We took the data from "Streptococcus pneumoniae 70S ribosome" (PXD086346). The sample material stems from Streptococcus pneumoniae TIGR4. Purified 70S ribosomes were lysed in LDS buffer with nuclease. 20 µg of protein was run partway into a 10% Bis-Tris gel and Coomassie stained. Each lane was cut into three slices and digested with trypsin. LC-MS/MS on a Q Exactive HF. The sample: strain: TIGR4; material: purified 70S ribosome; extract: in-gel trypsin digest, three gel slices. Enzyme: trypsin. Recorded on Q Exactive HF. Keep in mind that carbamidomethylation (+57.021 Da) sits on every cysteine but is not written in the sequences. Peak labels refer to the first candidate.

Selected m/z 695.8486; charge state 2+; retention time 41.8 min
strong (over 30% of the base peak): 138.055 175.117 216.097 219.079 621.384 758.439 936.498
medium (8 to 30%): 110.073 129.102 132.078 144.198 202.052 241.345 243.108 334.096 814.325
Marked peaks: {"y1": 175.117, "y5": 621.384, "y6": 758.439, "b2": 219.079, "immonium H": 110.073}
Peptide call: AM[+15.9949]ADLDHPHIVR [high, 90%]
Precursor error: +0.2 ppm; Share of listed intensity explained: 45%; Cleavages seen: 4 of 11; Protein's organism: Streptococcus pneumoniae; Precursor neutral mass: 1389.683 Da; Order taken from the database: A1-M2, A3-D6, P8-V11